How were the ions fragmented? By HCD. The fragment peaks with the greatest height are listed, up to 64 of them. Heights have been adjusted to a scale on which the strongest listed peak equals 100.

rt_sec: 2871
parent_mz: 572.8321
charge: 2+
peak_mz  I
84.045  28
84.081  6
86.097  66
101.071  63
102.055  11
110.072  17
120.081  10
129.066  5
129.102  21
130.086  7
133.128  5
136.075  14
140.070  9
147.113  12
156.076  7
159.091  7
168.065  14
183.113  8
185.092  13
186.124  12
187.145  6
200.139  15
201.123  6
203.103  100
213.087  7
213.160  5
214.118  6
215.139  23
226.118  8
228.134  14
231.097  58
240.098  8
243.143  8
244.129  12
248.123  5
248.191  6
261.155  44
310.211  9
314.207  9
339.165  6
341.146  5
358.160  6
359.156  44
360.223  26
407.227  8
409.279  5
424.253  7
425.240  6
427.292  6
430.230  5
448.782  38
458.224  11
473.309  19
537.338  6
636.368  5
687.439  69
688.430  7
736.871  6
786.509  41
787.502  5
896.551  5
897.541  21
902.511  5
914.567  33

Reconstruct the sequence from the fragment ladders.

The 2+ precursor at m/z 572.8321 corresponds to a neutral mass of 1143.650 Da.

The y-ion series, read from the C-terminus, with a start of 19.018 (water plus a proton):
y1 147.113: +128.095 = K
y2 261.155: +114.042 = N
y3 360.223: +99.068 = V
y4 473.309: +113.086 = L/I
y6 687.439: +214.130 = a gap, perhaps L/I + T
y7 786.509: +99.070 = V
y8 914.567: +128.058 = Q
Between the last y ion and the whole peptide (MH+): 230.09 = a gap, perhaps E + T, or M + V

Beginning at a proton (1.007), read the b ions from the N-terminus:
b2 231.097: +230.090 = a gap, perhaps E + T, or M + V
b3 359.156: +128.059 = Q
b4 458.224: +99.068 = V

The steps fix <230.090>QV<214.130>LVNK, where a mass stands for residues that they leave open. L stands for leucine or isoleucine, which have the same mass.

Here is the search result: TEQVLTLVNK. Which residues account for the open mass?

The gap of 230.090 is TE, calculated 230.090.
The gap of 214.130 is LT, calculated 214.132.
Calculated mass 1143.650 Da; observed 1143.650 Da.

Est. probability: 0.99
Peak annotations:
a2 203.10
y6 687.44
imm. L/I 86.10
imm. Q 101.07
b2 231.10
y2 261.16
b3 359.16
y7 786.51
y8-H2O(2+) 448.78
y8 914.57
imm. E-H2O 84.05
y3 360.22
int(LT) 215.14
y8-NH3 897.54
y1-H2O 129.10
y4 473.31
int(QV-CO) 200.14
int(QV) 228.13
int(VN-CO) 186.12
y1 147.11
y2-NH3 244.13
b4 458.22
imm. E 102.06
int(VLT) 314.21
y2-H2O 243.14
b2-H2O 213.09
y1-NH3 130.09
imm. K-NH3 84.08
int(VLTL) 427.29
int(VN) 214.12
int(LT-CO) 187.15
y8-H2O 896.55
b3-H2O 341.15
int(VL) 213.16
a4 430.23